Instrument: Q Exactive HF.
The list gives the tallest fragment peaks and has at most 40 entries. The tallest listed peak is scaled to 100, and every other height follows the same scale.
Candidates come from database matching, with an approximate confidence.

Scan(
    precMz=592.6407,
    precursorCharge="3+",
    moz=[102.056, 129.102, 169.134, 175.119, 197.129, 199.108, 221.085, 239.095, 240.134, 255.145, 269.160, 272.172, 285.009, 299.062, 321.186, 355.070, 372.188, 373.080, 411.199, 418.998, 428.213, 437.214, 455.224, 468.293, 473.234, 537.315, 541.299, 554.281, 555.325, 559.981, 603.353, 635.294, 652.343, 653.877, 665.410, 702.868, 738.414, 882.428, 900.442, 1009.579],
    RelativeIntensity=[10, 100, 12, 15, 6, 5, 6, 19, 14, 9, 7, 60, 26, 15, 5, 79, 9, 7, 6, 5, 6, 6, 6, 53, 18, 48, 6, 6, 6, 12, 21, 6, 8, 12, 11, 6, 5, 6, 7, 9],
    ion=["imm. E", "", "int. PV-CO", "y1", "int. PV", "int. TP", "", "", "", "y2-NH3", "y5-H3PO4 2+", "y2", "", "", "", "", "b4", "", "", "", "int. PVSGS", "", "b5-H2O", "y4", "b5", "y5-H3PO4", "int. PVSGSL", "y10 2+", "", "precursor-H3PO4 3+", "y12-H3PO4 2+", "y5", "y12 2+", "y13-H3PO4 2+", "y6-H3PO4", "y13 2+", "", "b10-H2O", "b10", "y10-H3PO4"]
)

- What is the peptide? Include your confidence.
  GGEKTPVSGSLKS[Phospho]PVPR, secure, 99%

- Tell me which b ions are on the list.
  b4, b5 and b10.

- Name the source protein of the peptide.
  THO complex subunit 2 (THOC2, Q8NI27), residues 1381 to 1397.

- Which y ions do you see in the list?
  y1, y2, y4, y5, y10, y12 and y13.